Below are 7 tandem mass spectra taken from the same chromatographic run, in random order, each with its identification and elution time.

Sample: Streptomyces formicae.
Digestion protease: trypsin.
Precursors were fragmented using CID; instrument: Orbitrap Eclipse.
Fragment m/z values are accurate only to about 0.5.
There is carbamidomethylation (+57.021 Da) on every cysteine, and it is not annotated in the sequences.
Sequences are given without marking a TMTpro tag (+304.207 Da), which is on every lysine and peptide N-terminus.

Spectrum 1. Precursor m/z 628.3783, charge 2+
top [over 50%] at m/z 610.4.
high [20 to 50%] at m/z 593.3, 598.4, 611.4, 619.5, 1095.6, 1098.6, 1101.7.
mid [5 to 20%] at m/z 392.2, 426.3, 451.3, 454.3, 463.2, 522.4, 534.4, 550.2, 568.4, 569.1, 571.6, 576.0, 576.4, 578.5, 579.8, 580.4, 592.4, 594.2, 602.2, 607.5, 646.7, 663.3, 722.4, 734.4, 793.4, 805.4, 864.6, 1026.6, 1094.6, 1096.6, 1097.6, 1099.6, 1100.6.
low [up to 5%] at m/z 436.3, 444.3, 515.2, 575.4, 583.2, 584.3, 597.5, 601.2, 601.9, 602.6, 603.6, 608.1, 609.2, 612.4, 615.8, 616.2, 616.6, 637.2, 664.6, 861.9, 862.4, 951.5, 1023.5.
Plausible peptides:
  SAAEAAK [99%]
Marked peaks:
ion	m/z
y1	451.3
y2	522.4
y3	593.3
y4	722.4
y5	793.4
y6	864.6
b1	392.2
b2	463.2
b3	534.4
b4	663.3
b5	734.4
b6	805.4
y3-H2O	575.4
y3-NH3	576.4
precursor-H2O++	619.5
y3 iso1	594.2
Retention time: 40.5 min

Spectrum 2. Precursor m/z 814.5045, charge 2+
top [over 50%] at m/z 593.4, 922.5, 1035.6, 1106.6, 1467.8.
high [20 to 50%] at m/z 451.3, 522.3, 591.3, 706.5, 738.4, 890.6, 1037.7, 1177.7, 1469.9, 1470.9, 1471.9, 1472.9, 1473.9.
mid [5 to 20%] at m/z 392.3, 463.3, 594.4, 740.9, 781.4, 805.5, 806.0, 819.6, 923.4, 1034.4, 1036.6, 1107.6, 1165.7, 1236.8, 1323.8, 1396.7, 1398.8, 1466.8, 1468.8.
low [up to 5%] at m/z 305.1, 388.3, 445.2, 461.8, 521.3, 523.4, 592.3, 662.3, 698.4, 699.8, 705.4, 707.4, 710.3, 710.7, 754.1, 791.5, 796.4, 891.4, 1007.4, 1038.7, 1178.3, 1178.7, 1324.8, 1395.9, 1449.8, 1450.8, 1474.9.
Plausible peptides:
  SAQFALIAAK [99%]
Marked peaks:
ion	m/z
y1	451.3
y2	522.3
y3	593.4
y4	706.5
y5	819.6
y6	890.6
y7	1037.7
y8	1165.7
y9	1236.8
b1	392.3
b2	463.3
b3	591.3
b4	738.4
b6	922.5
b7	1035.6
b8	1106.6
b9	1177.7
b2-H2O	445.2
b5-H2O	791.5
a5	781.4
precursor-H2O++	805.5
y2 iso1	523.4
b3 iso1	592.3
y3 iso1	594.4
y4 iso1	707.4
b6 iso1	923.4
b7 iso1	1036.6
y7 iso1	1038.7
b8 iso1	1107.6
Retention time: 76.8 min

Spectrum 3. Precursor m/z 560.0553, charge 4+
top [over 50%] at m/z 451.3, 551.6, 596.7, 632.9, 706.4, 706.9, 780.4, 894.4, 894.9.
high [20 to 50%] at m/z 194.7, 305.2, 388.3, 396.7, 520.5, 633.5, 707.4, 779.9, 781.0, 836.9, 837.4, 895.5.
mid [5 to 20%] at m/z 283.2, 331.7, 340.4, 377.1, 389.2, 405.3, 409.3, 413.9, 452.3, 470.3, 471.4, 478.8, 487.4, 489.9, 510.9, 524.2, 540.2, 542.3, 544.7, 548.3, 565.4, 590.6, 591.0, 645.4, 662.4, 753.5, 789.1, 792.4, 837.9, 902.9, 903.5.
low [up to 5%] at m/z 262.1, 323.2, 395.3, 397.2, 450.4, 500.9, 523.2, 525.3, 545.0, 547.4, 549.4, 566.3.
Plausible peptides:
  VFSDQHFVFFNNK [99%]
Marked peaks:
ion	m/z
y1	451.3
y2	565.4
y2++	283.2
y3++	340.4
y4++	413.9
y5++	487.4
b2	551.6
b4	753.5
b8++	632.9
b9++	706.4
b10++	780.4
b11++	837.4
b12++	894.4
y2-H2O	547.4
y2-NH3	548.3
y3-NH3	662.4
y1 iso1	452.3
y2-NH3 iso1	549.4
y2 iso1	566.3
Retention time: 86.7 min

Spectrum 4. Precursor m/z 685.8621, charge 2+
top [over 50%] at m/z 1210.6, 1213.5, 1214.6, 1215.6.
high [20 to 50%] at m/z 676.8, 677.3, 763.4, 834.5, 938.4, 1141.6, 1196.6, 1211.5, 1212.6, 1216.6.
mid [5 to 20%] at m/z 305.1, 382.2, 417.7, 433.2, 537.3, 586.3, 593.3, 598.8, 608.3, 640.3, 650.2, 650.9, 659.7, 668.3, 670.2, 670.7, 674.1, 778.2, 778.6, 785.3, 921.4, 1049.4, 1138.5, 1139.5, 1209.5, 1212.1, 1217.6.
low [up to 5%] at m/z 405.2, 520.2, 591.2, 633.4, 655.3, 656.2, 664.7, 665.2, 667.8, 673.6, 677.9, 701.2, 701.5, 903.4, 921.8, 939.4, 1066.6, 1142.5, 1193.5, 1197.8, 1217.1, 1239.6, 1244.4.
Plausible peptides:
  QCGLASQFR [99%]
Marked peaks:
ion	m/z
y4	537.3
y5	608.3
y8	938.4
b1	433.2
b2	593.3
b3	650.2
b4	763.4
b5	834.5
b6	921.4
b7	1049.4
b8	1196.6
y4-NH3	520.2
y5-NH3	591.2
b3-NH3	633.4
b6-H2O	903.4
a1	405.2
y2-NH3 or y5++	305.1
precursor-H2O++	676.8
y8 iso1	939.4
b8 iso1	1197.8
Retention time: 55.1 min

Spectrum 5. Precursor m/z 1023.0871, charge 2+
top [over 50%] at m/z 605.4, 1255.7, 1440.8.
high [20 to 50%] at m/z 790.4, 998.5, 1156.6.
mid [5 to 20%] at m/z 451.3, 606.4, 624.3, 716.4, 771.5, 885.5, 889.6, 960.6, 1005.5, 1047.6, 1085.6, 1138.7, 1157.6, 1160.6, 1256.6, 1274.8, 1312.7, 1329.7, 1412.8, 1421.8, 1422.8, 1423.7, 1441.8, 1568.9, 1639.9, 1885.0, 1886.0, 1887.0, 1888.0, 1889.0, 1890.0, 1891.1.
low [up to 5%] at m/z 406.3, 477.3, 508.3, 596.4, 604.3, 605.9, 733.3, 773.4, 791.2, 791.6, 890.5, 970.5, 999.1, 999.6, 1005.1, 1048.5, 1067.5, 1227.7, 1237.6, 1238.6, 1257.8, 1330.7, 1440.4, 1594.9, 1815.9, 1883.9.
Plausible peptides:
  TAFFNLSAVGQPGK [99%]
Marked peaks:
ion	m/z
y1	451.3
y2	508.3
y3	605.4
y5	790.4
y6	889.6
y7	960.6
y8	1047.6
y9	1160.6
y10	1274.8
y11	1421.8
y12	1568.9
y13	1639.9
b1	406.3
b2	477.3
b3	624.3
b4	771.5
b5	885.5
b6	998.5
b7	1085.6
b8	1156.6
b9	1255.7
b10	1312.7
b11	1440.8
b13	1594.9
y4-NH3	716.4
y5-NH3	773.4
b7-H2O	1067.5
b8-H2O	1138.7
b9-H2O	1237.6
b9-NH3	1238.6
b11-NH3	1423.7
a3	596.4
a6	970.5
a9	1227.7
a11	1412.8
y6 iso1	890.5
y8 iso1	1048.5
b8 iso1	1157.6
b9 iso1	1256.6
b11 iso1	1441.8
Retention time: 85.0 min

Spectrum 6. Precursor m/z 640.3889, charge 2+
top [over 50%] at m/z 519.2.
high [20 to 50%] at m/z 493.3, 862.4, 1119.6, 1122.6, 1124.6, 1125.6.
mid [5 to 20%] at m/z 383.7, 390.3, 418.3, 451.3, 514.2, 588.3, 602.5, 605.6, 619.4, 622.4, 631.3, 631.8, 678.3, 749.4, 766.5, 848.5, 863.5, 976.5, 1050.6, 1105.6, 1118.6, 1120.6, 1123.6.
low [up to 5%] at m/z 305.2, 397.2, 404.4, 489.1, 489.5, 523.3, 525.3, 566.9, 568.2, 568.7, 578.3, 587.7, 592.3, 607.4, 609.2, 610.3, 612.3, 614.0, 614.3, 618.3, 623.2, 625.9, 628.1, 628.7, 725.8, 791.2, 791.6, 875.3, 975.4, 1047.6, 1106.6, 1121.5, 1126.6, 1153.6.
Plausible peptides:
  IALFVQER [99%]
Marked peaks:
ion	m/z
y5	678.3
y7	862.4
b1	418.3
b3	602.5
b4	749.4
b5	848.5
b6	976.5
b7	1105.6
y4-NH3	514.2
a1	390.3
precursor-H2O++	631.3
y7 iso1	863.5
b7 iso1	1106.6
Retention time: 80.8 min

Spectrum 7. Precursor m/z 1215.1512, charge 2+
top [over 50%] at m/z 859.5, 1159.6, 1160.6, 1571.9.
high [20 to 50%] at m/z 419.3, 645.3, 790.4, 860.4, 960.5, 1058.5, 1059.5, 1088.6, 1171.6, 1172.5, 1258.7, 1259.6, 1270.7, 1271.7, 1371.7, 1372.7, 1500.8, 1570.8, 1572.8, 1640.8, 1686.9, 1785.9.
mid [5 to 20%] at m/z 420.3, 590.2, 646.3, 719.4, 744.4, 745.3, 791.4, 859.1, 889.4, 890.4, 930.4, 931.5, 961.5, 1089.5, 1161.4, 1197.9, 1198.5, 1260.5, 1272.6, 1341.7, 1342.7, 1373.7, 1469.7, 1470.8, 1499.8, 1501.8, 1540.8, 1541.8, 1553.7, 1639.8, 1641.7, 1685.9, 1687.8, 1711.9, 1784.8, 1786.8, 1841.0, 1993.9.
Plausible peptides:
  NPEVDAQLVAQAVAEQLSSR [99%]
Marked peaks:
ion	m/z
y5	590.2
y6	719.4
y7	790.4
y8	889.4
y9	960.5
y10	1088.6
y11	1159.6
y12	1258.7
y13	1371.7
y14	1499.8
y15	1570.8
y16	1685.9
y17	1784.8
b1	419.3
b3	645.3
b4	744.4
b5	859.5
b6	930.4
b7	1058.5
b8	1171.6
b9	1270.7
b10	1341.7
b11	1469.7
b12	1540.8
b13	1639.8
y15-NH3	1553.7
y19-NH3	1993.9
b1 iso1	420.3
b3 iso1	646.3
b4 iso1	745.3
b5 iso1	860.4
y8 iso1	890.4
b6 iso1	931.5
b7 iso1	1059.5
y10 iso1	1089.5
b8 iso1	1172.5
Retention time: 102.0 min